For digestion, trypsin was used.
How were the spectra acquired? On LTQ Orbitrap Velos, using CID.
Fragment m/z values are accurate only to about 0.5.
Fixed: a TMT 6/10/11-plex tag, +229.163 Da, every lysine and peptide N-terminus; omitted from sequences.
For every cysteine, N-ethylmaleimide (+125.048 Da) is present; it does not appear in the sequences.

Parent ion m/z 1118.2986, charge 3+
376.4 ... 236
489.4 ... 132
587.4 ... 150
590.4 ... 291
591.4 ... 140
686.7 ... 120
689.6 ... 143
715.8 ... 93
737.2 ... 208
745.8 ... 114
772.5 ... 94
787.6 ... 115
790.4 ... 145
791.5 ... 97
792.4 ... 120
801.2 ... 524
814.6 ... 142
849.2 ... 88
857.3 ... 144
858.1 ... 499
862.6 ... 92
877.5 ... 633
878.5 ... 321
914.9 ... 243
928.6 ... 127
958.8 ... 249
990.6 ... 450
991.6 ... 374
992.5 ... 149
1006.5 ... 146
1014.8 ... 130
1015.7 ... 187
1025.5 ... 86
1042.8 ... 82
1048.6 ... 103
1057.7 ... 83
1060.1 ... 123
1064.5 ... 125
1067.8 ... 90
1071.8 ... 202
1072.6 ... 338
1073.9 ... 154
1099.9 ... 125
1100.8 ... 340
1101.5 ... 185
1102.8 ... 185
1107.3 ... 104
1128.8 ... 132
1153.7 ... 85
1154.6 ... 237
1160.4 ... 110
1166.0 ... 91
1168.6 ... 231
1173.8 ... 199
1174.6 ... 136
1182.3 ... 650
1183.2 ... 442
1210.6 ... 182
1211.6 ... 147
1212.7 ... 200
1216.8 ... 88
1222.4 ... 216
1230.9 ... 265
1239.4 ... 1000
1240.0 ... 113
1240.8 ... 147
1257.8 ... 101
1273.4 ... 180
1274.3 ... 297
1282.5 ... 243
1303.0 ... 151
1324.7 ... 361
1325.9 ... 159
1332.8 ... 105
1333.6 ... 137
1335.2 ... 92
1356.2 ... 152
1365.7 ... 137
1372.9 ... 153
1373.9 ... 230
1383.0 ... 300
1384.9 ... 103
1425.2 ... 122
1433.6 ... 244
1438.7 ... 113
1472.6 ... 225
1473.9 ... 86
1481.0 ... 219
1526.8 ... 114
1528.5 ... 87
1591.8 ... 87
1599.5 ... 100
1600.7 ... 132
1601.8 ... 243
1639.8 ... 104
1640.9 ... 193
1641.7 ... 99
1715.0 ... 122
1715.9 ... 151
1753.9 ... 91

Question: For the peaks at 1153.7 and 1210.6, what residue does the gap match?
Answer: Observed 56.9, residue mass 57.0, matched to glycine (G).

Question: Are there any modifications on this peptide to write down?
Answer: No modifications to list.

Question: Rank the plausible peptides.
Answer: KQVLSNENTQLNSNNGYLSTVTIK 99%

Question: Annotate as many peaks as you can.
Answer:
376.4 → y1 +K
489.4 → y2 +I
590.4 → y3 +T
790.4 → y5 +TV
877.5 → y6 +S
990.6 → y7 +L
1153.7 → y8 +Y
1210.6 → y9 +G
1324.7 → y10 +N
1438.7 → y11 +N
1639.8 → y13 +NS
1048.6 → y17^2
587.4 → b1 +K
814.6 → b3 +QV
1128.8 → b6 +LSN
1257.8 → b7 +E
801.2 → b10^2 +NTQ
1100.8 → b16^2
1182.3 → b17^2 +Y
1332.8 → b20^2 +LST
772.5 → y5-H2O
591.4 → y3 13C
878.5 → y6 13C
1211.6 → y9 13C
1325.9 → y10 13C